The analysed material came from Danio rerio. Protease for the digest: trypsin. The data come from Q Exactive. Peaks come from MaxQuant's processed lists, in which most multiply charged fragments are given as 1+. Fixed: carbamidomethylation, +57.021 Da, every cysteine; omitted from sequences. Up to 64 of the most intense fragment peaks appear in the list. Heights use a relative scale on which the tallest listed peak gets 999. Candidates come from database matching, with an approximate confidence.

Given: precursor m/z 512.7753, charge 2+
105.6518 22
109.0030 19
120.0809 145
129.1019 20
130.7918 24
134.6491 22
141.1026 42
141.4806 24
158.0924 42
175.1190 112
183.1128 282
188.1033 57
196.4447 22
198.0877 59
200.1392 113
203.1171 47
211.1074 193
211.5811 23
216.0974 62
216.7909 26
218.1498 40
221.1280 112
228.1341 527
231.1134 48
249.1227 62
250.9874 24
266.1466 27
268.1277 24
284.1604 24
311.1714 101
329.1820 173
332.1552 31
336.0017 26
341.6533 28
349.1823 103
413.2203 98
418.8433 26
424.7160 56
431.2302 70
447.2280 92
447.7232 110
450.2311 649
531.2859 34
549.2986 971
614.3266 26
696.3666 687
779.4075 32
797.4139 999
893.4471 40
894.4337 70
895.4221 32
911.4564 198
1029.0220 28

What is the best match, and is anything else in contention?
LNTFVTSSR (very strong, 99%)

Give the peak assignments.
120.08: imm. F, 158.09: y(1)-NH3, 175.12: y(1), 188.10: int NT-CO, 198.09: int NT-H2O, 200.14: a(2), 211.11: b(2)-NH3, 216.10: int NT, 221.13: int TF-CO, 228.13: b(2), 231.11: int TF-H2O, 249.12: int TF, 266.15: y(5)-H2O^2, 311.17: b(3)-H2O, 329.18: b(3), 332.16: y(3)-NH3, 349.18: y(3), 447.23: y(8)-H2O^2, 447.72: y(8)-NH3^2, 450.23: y(4), 531.29: y(5)-H2O, 549.30: y(5), 696.37: y(6), 779.41: y(7)-H2O, 797.41: y(7), 893.45: y(8)-H2O, 894.43: y(8)-NH3, 911.46: y(8)